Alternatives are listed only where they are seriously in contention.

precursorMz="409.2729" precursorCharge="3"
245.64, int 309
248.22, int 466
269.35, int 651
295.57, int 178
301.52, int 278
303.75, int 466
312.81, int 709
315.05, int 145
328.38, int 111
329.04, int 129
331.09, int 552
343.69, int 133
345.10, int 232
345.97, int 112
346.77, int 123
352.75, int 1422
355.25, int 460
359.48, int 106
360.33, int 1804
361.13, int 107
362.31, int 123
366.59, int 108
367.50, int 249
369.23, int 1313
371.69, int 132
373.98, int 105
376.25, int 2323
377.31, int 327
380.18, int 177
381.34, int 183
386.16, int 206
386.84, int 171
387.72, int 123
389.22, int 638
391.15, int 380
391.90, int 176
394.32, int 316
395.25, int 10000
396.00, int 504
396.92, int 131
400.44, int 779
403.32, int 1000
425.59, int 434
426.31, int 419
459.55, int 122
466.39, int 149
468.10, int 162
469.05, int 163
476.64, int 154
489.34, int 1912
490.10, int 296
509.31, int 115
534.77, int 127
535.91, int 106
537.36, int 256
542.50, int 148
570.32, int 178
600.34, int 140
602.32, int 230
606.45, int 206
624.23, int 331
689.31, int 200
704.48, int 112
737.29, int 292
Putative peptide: (tmt)-HVASLIK(tmt) (probable)
Mods: a TMT 6/10/11-plex tag on the N-terminus and a TMT 6/10/11-plex tag on K7 | Precursor error: +0.7 ppm | Explained intensity: 31% | Backbone bonds with an ion: 4 of 6 | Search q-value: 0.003 | Protein match: Aldehyde dehydrogenase 1A1 (ALDH1A1, P00352) | Protein positions: 204-210 | Protein's organism: Homo sapiens | Measured neutral mass: 1224.797 Da | Order not shown by the fragments: H1-A3
Interpreted peaks: 312.81 [b4++] | 360.33 [b5-H2O++] | 369.23 [b5++] | 376.25 [y1] | 377.31 [y1 isotope] | 403.32 [parent-H2O+++] | 489.34 [y2] | 537.36 [b3] | 602.32 [y3] | 624.23 [b4] | 737.29 [b5]

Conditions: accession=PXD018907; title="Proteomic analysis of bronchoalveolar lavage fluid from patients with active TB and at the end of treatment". Sample from Homo sapiens. Sample conditions: material: bronchoalveolar lavage fluid supernatant; mixed groups: active TB pretreatment and end of treatment in one TMT set; extract: albumin and IgG depleted, C18 StageTip fractionated peptides; fraction: fraction 10. Enzyme: trypsin. The instrument in this experiment was Orbitrap Fusion Lumos; ions were fragmented by CID. Fragment m/z values are accurate only to about 0.5.